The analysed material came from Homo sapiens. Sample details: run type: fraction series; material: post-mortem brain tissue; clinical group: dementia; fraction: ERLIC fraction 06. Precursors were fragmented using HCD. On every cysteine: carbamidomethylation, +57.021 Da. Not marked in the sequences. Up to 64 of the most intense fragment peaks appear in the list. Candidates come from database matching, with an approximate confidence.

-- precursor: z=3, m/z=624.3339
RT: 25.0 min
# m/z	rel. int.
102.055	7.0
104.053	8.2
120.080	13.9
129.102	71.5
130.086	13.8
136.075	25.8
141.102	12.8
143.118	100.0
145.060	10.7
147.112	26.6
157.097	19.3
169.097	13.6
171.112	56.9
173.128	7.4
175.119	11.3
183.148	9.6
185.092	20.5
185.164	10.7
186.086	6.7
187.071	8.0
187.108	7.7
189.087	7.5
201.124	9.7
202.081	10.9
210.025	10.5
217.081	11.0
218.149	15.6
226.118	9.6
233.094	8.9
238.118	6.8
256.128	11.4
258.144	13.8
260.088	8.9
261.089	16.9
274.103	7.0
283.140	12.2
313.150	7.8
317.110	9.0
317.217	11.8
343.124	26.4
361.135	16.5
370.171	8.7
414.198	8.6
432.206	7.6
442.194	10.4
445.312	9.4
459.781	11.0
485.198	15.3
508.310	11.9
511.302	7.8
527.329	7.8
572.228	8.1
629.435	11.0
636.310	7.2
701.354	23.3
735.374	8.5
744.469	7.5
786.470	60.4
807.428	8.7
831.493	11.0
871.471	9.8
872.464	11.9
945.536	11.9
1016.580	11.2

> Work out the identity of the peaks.
147.11 is y1, 218.15 is y2, 317.22 is y3, 445.31 is y4, 629.44 is y6, 831.49 is y8, 945.54 is y9, 1016.58 is y10, 807.43 is y16++, 171.11 is b2, 258.14 is b3, 129.10 is y1-H2O, 130.09 is y1-NH3, 201.12 is y2-NH3, 143.12 is a2, 238.12 is SPA-H2O internal, 256.13 is SPA internal, 274.10 is SDA internal, 283.14 is PAN internal, 317.11 is NSD internal, 370.17 is SPAN internal, 414.20 is DLAN internal, 485.20 is PANSD internal

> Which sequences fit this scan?
AVSPANSDLANSDALKVAK (confidence 0.99)

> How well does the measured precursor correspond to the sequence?
Computed m/z 624.3338, giving +0.1 ppm error.

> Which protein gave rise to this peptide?
Dynamin-1 (DNM1, Q05193), residues 173 to 191.

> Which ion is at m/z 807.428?
The peak at m/z 807.428 belongs to y16++, i.e. the last 16 residues (PANSDLANSDALKVAK), charge 2+.

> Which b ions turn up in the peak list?
b2 and b3.